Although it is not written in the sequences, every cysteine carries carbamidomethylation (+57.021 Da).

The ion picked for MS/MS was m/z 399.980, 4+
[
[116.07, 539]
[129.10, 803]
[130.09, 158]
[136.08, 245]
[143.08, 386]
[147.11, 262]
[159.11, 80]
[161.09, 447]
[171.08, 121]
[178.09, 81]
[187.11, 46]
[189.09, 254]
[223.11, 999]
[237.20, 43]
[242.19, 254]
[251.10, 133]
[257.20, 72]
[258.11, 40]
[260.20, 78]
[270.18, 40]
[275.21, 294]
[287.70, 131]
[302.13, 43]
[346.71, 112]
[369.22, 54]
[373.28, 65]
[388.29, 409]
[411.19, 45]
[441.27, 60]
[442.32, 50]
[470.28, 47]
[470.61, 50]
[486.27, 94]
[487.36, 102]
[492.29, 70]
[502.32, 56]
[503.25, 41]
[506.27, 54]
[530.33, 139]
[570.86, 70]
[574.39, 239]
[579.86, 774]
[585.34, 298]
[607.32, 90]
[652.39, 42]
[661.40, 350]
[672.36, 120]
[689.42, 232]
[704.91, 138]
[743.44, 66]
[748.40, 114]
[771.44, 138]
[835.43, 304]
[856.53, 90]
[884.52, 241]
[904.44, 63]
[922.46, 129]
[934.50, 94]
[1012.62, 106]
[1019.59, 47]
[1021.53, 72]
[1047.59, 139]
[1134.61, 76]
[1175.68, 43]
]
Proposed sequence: STSYVRTLDSVLKK
Reliability: 0.99
Lower-ranked matches: none found
Modifications: none | Calculated mass: 1595.8883 Da | Share of listed intensity explained: 65% | Bond coverage: 10 of 13 | Protein match: MAX gene-associated protein (MGA, Q8IWI9) | Protein positions: 861-874 | Measured neutral mass: 1595.891 Da
Matched peaks: 129.10 -> y1-H2O, 130.09 -> y1-NH3, 136.08 -> imm Y, 147.11 -> y1, 159.11 -> internal-SV-CO, 161.09 -> a2, 171.08 -> b2-H2O, 187.11 -> internal-SV, 189.09 -> b2, 223.11 -> internal-SY-CO, 242.19 -> internal-LK, 251.10 -> internal-SY, 257.20 -> y2-H2O, 258.11 -> b3-H2O, 275.21 -> y2, 287.70 -> y5++, 302.13 -> internal-DSV, 388.29 -> y3, 441.27 -> y11+++, 470.28 -> y12+++, 470.61 -> y12+++ isotope, 486.27 -> internal-RTLD, 487.36 -> y4, 503.25 -> b9-H2O++, 506.27 -> internal-SYVR, 530.33 -> y9++, 570.86 -> y10-H2O++, 574.39 -> y5, 579.86 -> y10++, 652.39 -> y11-H2O++, 661.40 -> y11++, 689.42 -> y6, 704.91 -> y12++

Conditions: The specimen is from Homo sapiens. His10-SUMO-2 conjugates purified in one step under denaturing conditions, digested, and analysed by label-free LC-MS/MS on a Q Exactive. Sample conditions: strain: U2OS; treatment: untreated; time: 0 h; extract: His10-SUMO-2 conjugate purification (denaturing). Cleaved with trypsin. The method of fragmentation was HCD.